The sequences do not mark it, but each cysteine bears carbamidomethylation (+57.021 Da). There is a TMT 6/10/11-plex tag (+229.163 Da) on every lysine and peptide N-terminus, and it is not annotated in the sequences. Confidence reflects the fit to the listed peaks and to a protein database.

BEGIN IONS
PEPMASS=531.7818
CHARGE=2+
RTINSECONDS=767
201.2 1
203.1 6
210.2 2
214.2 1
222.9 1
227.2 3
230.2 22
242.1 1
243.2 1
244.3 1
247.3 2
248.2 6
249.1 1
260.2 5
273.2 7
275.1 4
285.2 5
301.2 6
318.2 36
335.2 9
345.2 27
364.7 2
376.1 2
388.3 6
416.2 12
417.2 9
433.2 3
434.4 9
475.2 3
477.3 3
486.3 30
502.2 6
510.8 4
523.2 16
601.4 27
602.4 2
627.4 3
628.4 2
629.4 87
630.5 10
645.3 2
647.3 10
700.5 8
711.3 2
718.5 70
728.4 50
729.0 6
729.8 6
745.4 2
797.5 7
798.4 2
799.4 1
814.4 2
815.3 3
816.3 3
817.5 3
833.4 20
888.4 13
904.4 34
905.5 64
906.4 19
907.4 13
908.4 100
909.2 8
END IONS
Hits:
1) DANVVCR (confidence 99%)
Elemental formula: C40[13C]4H76N13[15N]O14S
Error: -0.0 ppm
Neutral mass: 1061.549 Da
Order not fixed by the main ion series: N3-V4
What each peak is: y2 at 335.2, b1 at 345.2, a2 at 388.3, b2 at 416.2, y3 at 434.4, a4 at 601.4, b4 at 629.4, b4 iso1 at 630.5, y5 at 647.3, b5-NH3 at 711.3, y6 at 718.5, b5 at 728.4, b6 at 888.4

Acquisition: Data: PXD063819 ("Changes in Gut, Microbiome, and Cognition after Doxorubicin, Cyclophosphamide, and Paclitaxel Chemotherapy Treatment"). The sample was taken from Mus musculus. Mice were treated with chemotherapy (doxorubicin, cyclophosphamide and paclitaxel) to relate intestinal inflammation, gut microbiome changes and cognitive changes. Proteins were quantified in one TMT multiplex combining treated and control samples, split into basic-pH super-fractions. Proteins were digested with trypsin. Instrument of acquisition: Orbitrap Eclipse. Fragments were measured at unit resolution, so match them within 0.5 m/z.